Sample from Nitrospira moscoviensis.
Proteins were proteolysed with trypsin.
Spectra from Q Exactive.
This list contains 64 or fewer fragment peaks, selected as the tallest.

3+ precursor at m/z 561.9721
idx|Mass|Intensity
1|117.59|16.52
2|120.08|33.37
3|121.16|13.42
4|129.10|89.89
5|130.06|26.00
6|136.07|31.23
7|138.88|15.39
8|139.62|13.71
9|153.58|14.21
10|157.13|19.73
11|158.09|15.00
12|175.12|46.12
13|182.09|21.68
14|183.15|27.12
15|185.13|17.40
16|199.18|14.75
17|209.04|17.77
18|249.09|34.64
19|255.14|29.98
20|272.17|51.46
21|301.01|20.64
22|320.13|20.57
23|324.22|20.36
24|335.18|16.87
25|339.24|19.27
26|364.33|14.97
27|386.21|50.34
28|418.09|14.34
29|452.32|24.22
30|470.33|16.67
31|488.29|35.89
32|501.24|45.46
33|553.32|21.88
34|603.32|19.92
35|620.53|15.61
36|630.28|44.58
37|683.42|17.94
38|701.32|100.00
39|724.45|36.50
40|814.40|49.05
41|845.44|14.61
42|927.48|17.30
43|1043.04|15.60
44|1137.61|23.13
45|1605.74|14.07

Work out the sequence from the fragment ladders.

Precursor m/z 561.9721, charge 3+, neutral mass 1682.894 Da.

y series (read from the C-terminus; start 19.018, water plus a proton):
y1 175.12: +156.10 = R
y2 272.17: +97.05 = P
y3 386.21: +114.04 = N
y4 501.24: +115.03 = D
y5 630.28: +129.04 = E
y6 701.32: +71.04 = A
y7 814.40: +113.08 = L/I
y8 927.48: +113.08 = L/I
y10 1137.61: +210.13 = a gap that could be L/I + P
Whole peptide (MH+) minus the last y ion: 546.29 = a stretch of undetermined residues

b series, N-terminal residue first, counted from a proton (1.007):
b2 249.09: +248.08 = a gap that could be M(+15.99) + T
b3 320.13: +71.04 = A

Joining the ladders at b 320.13 and y 1137.61: 227.17 = a gap that could be K + V

These steps get as far as {248.08}A{227.17}{210.13}LLAEDNPR, leaving the gaps open. Mass does not tell L from I, so L stands for either.

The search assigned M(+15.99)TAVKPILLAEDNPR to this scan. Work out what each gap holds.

M(+15.99)T weighs 248.083, for the gap of 248.08.
VK weighs 227.163, for the gap of 227.17.
PI weighs 210.137, for the gap of 210.13.
The whole peptide comes to 1682.903 Da, against 1682.894 measured.

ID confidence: 99%
Explained peaks: [(175.12, "y1 +R"), (272.17, "y2 +P"), (386.21, "y3 +N"), (501.24, "y4 +D"), (630.28, "y5 +E"), (701.32, "y6 +A"), (814.40, "y7 +L"), (927.48, "y8 +L"), (1137.61, "y10 +PI"), (249.09, "b2 +M(+15.99)T"), (320.13, "b3 +A"), (158.09, "y1-NH3"), (255.14, "y2-NH3"), (157.13, "internal-LA-CO"), (185.13, "internal-LA"), (324.22, "internal-PIL"), (339.24, "internal-KPI")]